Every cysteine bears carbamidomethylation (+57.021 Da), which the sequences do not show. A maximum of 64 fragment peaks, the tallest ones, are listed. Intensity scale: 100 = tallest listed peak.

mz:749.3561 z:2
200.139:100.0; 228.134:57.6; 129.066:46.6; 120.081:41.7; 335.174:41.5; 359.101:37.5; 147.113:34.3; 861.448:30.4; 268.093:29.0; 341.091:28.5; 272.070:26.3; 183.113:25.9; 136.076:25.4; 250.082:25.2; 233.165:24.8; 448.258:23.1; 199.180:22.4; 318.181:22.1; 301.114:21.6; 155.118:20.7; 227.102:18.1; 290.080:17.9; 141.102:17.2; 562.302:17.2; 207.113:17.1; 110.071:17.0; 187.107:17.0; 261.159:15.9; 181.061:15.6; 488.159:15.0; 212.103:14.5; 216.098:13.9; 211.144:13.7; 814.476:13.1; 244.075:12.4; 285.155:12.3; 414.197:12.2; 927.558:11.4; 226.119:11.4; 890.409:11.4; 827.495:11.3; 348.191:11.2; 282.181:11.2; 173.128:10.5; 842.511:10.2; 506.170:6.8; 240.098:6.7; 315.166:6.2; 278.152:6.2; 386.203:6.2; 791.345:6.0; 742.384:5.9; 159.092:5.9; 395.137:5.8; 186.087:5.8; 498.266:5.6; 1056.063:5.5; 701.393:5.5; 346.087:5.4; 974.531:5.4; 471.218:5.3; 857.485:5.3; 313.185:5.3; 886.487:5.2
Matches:
1) ECSFLLGENIGMK, almost certain, 99%
PTMs: only the fixed ones
Intensity explained: 31%
Backbone bonds with an ion: 8 of 12
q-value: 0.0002
Termini: one end was not made by the enzyme
Marked peaks:
| m/z | ion |
|---|---|
| 120.081 | imm. F |
| 147.113 | y1 |
| 272.070 | b2-H2O |
| 278.152 | y2 |
| 285.155 | int. NIG |
| 290.080 | b2 |
| 301.114 | int. GEN |
| 335.174 | y3 |
| 348.191 | int. SFL |
| 359.101 | b3-H2O |
| 395.137 | int. CSF |
| 414.197 | int. LGEN |
| 448.258 | y4 |
| 506.170 | b4-H2O |
| 562.302 | y5 |
| 861.448 | y8 |
| 974.531 | y9 |

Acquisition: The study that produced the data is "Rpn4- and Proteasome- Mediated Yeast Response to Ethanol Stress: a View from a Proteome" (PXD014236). Sample species: Saccharomyces cerevisiae. Conditions of this sample: medium: YPD. Protease: trypsin. Analysis was carried out on Q Exactive HF.